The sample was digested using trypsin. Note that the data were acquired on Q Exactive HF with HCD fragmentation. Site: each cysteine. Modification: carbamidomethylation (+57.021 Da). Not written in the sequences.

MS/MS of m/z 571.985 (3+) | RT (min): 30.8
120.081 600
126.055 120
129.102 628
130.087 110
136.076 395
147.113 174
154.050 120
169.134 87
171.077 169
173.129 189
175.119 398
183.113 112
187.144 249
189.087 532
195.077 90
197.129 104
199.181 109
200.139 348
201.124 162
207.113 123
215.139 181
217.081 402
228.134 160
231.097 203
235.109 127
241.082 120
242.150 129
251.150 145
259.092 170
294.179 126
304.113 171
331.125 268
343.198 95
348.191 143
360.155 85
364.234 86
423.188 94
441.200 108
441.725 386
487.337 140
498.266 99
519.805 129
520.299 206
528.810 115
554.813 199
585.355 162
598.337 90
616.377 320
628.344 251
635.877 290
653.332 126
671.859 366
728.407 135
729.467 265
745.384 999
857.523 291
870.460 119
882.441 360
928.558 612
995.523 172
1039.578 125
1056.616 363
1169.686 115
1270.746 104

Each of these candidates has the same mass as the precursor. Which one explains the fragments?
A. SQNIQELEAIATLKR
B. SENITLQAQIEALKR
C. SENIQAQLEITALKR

SENITLQAQIEALKR, listed as B. The matched b and y ions number 1 for A, 14 for B and 6 for C.

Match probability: 90%
Assigned peaks:
175.119	y1
487.337	y4
616.377	y5
729.467	y6
857.523	y7
928.558	y8
1056.616	y9
528.810	y9++
1169.686	y10
585.355	y10++
1270.746	y11
635.877	y11++
217.081	b2
331.125	b3
200.139	y3-NH3++
1039.578	y9-NH3
519.805	y9-H2O++
520.299	y9-NH3++
189.087	a2
343.198	internal-TLQ